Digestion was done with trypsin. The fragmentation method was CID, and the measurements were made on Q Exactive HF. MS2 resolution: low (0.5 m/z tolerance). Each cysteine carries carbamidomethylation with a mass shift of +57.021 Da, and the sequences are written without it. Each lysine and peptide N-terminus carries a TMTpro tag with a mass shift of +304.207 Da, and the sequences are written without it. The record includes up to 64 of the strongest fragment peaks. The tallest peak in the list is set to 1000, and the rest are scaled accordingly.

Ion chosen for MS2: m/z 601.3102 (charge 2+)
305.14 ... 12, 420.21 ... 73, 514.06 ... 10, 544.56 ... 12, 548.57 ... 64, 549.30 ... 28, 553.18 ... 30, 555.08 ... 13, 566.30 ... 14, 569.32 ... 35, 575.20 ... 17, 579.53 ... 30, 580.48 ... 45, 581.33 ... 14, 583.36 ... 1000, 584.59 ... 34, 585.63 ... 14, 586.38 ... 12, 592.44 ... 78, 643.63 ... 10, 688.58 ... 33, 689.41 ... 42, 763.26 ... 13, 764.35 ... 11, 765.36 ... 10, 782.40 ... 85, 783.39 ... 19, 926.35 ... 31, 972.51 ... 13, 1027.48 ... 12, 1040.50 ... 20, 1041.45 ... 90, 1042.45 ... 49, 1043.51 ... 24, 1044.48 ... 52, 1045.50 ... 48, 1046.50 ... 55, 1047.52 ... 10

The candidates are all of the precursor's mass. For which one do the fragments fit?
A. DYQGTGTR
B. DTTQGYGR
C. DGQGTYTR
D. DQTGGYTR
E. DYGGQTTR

DQTGGYTR, candidate D. Ion matches (b and y): 5 for A, 4 for B, 5 for C, 7 for D and 5 for E.

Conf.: 0.99
Ions assigned:
  420.21 b_1
  553.18 y_5
  592.44 parent-H2O 2+
  689.41 b_4-NH3
  782.40 y_7
  783.39 y_7 isotope
  926.35 b_6